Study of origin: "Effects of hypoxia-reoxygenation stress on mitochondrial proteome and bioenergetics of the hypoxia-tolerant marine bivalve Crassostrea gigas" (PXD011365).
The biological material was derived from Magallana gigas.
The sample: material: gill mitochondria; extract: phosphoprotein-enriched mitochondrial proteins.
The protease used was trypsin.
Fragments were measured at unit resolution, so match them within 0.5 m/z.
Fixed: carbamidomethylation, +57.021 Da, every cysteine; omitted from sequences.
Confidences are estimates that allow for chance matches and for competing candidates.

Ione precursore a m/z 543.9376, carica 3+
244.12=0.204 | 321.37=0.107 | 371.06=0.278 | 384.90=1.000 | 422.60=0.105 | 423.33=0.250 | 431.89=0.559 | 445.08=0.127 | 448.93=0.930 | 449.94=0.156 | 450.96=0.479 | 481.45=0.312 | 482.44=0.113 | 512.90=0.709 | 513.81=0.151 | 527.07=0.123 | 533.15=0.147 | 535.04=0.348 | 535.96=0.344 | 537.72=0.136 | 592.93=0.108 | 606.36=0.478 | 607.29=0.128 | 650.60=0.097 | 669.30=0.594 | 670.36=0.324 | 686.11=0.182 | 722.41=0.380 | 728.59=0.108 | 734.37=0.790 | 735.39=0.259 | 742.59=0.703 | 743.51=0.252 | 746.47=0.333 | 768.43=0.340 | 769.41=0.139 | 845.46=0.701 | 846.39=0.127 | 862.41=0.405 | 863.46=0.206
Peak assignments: {"y(5)": 606.36, "y(6) +Q": 734.37, "y(7) +Q": 862.41, "y(7)^2": 431.89, "y(8)^2 +V": 481.45, "b(6)": 669.30, "b(7) +V": 768.43, "b(7)^2": 384.90, "b(8)^2 +Q": 448.93, "b(9)^2 +Q": 512.90, "b(10)^2 +C": 592.93, "b(11)^2 +D": 650.60, "b(12)^2 +A": 686.11, "b(13)^2 +L": 742.59, "y(5) 13C": 607.29, "b(6) 13C": 670.36, "y(6) 13C": 735.39, "b(7) 13C": 769.41, "y(7) 13C": 863.46}
Assignment: THLPGYVQQCDALK - confident
Monoisotopic mass: 1628.7981 Da
Error: -4.4 ppm
Bond coverage: 8 of 13
Neutral mass: 1628.791 Da